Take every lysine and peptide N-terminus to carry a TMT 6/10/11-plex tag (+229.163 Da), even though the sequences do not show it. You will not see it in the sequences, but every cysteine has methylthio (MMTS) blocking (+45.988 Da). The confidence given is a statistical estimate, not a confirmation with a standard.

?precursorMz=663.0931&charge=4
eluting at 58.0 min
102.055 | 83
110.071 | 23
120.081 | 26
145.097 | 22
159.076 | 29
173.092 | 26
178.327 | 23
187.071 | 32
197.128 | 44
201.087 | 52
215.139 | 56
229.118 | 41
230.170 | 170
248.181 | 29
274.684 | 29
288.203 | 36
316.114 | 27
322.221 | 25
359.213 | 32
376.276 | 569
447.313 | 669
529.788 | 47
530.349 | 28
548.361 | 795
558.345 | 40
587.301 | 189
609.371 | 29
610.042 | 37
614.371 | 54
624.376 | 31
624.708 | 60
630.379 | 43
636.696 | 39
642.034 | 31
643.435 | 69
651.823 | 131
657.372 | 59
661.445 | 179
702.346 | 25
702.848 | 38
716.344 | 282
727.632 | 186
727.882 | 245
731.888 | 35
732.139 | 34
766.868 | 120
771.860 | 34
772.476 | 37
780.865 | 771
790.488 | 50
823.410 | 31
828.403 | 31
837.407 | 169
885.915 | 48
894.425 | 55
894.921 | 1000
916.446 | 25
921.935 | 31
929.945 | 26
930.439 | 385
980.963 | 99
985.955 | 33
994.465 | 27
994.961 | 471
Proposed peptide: ELTERAEDEEEIN(+0.98)AELTAK
Certainty: fairly high, 90%
Also possible: ELTERAEDEEEINAELTAK at M+1, very low, 10%
Mods: deamidation on N13 | Precursor mass error: -0.1 ppm | Share of listed intensity explained: 82% | Cleavages seen: 13 of 18 | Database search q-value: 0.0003 | Observed mass: 2648.343 Da | Order not shown by the fragments: L2-E7
Ions assigned for the leading candidate: 376.276 = y1, 447.313 = y2, 548.361 = y3, 274.684 = y3^2, 661.445 = y4, 790.488 = y5, 359.213 = b1, 529.788 = b7^2, 587.301 = b8^2, 651.823 = b9^2, 716.344 = b10^2, 780.865 = b11^2, 837.407 = b12^2, 894.921 = b13^2, 930.439 = b14^2, 994.961 = b15^2, 530.349 = y3-18, 643.435 = y4-18, 322.221 = y4-18^2, 772.476 = y5-18, 771.860 = b11-18^2, 828.403 = b12-18^2, 885.915 = b13-18^2, 921.935 = b14-17^2, 985.955 = b15-18^2, 145.097 = internal-TA-28, 159.076 = internal-N(+0.98)A-28, 173.092 = internal-TA, 187.071 = internal-N(+0.98)A, 197.128 = internal-LT-18, 201.087 = internal-AE, 215.139 = internal-LT, 229.118 = internal-IN(+0.98), 316.114 = internal-AED, 102.055 = imm E, 230.170 = whole tag

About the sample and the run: This sample is of Mus musculus origin. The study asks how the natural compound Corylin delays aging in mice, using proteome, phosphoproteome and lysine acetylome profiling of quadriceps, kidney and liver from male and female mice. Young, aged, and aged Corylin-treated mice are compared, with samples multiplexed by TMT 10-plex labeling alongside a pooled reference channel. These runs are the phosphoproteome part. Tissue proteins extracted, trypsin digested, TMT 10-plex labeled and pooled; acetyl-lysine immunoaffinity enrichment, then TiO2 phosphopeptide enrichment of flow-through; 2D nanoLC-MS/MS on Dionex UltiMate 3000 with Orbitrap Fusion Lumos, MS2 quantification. Sample conditions: strain: C57BL/6J; material: quadriceps muscle; extract: TiO2 phosphopeptide enrichment (acetyl-lysine flow-through); sex: male; mixed groups: young, aged, aged + Corylin, pooled reference. The protease here was trypsin. For these measurements the instrument was Orbitrap Fusion Lumos.